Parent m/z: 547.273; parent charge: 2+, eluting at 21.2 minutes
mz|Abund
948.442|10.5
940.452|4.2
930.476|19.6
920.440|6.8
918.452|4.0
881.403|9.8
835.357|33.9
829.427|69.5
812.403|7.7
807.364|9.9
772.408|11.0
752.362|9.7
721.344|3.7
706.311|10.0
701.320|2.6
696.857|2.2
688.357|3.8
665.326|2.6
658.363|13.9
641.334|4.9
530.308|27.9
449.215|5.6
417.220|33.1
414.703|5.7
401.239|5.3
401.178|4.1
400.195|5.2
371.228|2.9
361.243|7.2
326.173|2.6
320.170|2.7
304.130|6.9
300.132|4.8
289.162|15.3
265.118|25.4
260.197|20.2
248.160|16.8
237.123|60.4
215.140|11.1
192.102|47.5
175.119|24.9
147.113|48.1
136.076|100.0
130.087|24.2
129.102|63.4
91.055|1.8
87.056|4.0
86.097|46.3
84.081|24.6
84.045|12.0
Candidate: YTGNQIQNR (99%)
Chemical formula: C45H72N16O16
Intensity explained: 55%
Backbone bonds with an ion: 8 of 8
Protein's organism: Mus musculus
Residues whose order the peaks leave open: none
Ion assignments: {"Imm-Y": 136.076, "y7": 829.427, "a2": 237.123, "Imm-L/I": 86.097, "y3": 417.220, "y4": 530.308, "b2": 265.118, "y1": 175.119, "y8": 930.476, "y2": 289.162, "y5": 658.363, "Imm-Q-NH3": 84.045, "y6": 772.408, "y7-NH3": 812.403, "b3-H2O": 304.130, "y3-NH3": 400.195, "y5-NH3": 641.334, "int. GNQ": 300.132, "int. TGNQ": 401.178, "Imm-N": 87.056}

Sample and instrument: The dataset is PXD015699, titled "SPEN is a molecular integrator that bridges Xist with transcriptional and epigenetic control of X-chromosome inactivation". The sample comes from Mus musculus. Recorded for this sample: material: nuclear extract; extract: GFP-trap immunoprecipitate. For digestion, trypsin was used. The peptide ions were fragmented by HCD; the mass spectrometer was Q Exactive HF-X.